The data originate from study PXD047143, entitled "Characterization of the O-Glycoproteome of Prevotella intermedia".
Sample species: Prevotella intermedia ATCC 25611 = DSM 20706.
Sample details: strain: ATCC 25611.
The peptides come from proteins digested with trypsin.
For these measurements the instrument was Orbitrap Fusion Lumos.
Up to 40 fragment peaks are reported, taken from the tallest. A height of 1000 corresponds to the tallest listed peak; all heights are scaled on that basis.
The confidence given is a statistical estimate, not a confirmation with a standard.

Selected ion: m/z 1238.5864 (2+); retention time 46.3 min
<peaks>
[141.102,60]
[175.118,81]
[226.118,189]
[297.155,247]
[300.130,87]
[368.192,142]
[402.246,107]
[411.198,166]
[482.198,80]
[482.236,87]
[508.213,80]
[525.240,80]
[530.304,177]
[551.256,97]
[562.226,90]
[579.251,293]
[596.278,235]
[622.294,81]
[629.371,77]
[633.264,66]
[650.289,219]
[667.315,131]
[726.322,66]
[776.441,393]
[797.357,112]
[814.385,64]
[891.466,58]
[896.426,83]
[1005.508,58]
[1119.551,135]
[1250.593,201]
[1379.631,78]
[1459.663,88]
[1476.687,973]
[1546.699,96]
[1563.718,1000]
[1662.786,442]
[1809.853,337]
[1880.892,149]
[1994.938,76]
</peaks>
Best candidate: APQANNAFVSPEMNNDFVQNLR - almost certain
PTMs: none
Elemental formula: C106H162N32O35S
Monoisotopic mass: 2475.1601 Da
Precursor mass error: -0.8 ppm
Matched intensity: 92%
Backbone bonds with an ion: 18 of 21
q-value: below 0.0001
Taxon: Prevotella intermedia
Precursor neutral mass: 2475.158 Da
Fragment ions: 175.118 -> y1; 402.246 -> y3; 530.304 -> y4; 629.371 -> y5; 776.441 -> y6; 891.466 -> y7; 1005.508 -> y8; 1119.551 -> y9; 1250.593 -> y10; 1379.631 -> y11; 1476.687 -> y12; 1563.718 -> y13; 1662.786 -> y14; 1809.853 -> y15; 1880.892 -> y16; 1994.938 -> y17; 297.155 -> b3; 368.192 -> b4; 482.236 -> b5; 596.278 -> b6; 667.315 -> b7; 814.385 -> b8; 1459.663 -> y12-NH3; 1546.699 -> y13-NH3; 579.251 -> b6-NH3; 650.289 -> b7-NH3; 797.357 -> b8-NH3; 896.426 -> b9-NH3; 141.102 -> a2; 226.118 -> internal PQ; 300.130 -> internal ANN; 411.198 -> internal PQAN; 525.240 -> internal PQANN